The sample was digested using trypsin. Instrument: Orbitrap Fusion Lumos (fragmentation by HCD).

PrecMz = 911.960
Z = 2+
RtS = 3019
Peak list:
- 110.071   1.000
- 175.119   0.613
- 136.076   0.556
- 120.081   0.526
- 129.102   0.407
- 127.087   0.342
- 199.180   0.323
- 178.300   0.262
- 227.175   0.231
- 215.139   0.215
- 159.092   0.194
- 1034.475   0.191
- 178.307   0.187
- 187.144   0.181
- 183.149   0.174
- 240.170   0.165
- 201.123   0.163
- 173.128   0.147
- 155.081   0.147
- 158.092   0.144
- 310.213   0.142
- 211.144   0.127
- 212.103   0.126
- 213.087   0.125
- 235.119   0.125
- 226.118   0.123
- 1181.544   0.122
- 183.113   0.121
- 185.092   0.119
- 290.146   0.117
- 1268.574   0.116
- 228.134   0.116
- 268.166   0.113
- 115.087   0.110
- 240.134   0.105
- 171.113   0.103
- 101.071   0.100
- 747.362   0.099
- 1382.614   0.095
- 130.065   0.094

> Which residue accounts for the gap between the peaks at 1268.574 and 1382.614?
Peak-to-peak difference 114.040; matches asparagine (N), residue mass 114.043.

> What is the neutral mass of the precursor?
The calculation (m/z − 1.00728) × 2 returns 1821.905 Da.

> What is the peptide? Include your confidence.
IITLNSFGTELTNEDR
Estimated probability: 99%

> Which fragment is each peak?
175.12: y1, 120.08: imm(F), 199.18: a2, 227.18: b2, 1034.48: y9, 158.09: y1-NH3, 310.21: b3-H2O, 1181.54: y10, 290.15: y2, 1268.57: y11, 747.36: y6, 1382.61: y12

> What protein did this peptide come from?
Uncharacterized protein (O3P69_002800, A0AAW0UMC1), residues 219 to 234 (shared; other genes: 1).

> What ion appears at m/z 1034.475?
m/z 1034.475 is identified as y9, representing the last 9 residues (GTELTNEDR), charge 1+.

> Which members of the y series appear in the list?
y1, y2, y6, y9, y10, y11 and y12.

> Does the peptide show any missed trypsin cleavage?
No missed sites.